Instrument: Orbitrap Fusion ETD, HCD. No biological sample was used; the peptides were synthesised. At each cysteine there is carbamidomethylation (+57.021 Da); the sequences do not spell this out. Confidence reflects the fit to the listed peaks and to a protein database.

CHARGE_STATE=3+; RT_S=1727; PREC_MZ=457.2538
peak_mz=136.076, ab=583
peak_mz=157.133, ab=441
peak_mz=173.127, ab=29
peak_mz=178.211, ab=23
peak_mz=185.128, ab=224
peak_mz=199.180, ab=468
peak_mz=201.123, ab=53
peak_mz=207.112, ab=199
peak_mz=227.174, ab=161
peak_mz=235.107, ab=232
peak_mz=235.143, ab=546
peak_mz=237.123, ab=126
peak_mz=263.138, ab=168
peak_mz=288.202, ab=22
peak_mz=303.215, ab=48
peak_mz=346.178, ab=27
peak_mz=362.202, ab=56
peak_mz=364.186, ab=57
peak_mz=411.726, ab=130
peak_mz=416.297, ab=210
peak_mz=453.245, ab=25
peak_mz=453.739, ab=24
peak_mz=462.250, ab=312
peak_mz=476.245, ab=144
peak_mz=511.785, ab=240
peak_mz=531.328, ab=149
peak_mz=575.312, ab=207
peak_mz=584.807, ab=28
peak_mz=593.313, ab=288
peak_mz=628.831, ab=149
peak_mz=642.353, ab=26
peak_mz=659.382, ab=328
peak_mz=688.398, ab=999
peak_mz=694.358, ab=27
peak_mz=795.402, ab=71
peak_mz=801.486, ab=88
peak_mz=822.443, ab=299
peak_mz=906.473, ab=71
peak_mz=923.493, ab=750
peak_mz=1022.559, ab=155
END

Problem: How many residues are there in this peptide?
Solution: Residues: 11.

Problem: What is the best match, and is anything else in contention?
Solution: LAYVTYQDIRK
Confidence in the match: 0.99

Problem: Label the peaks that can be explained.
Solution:
136.076,imm. Y
157.133,a2+
173.127,VT-CO internal
185.128,b2+
201.123,VT internal
207.112,AY-CO internal
235.107,AY internal
235.143,YV-CO internal
263.138,YV internal
303.215,y2+
346.178,YVT-H2O internal
364.186,YVT internal
411.726,y6++
416.297,y3+
453.245,y7-H2O++
453.739,y7-NH3++
462.250,y7++
511.785,y8++
531.328,y4+
584.807,y9-NH3++
593.313,y9++
628.831,y10++
642.353,y5-NH3+
659.382,y5+
822.443,y6+
906.473,y7-NH3+
923.493,y7+
1022.559,y8+

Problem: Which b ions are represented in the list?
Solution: b2.

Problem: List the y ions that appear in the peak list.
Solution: y2, y3, y4, y5, y6, y7, y8, y9 and y10.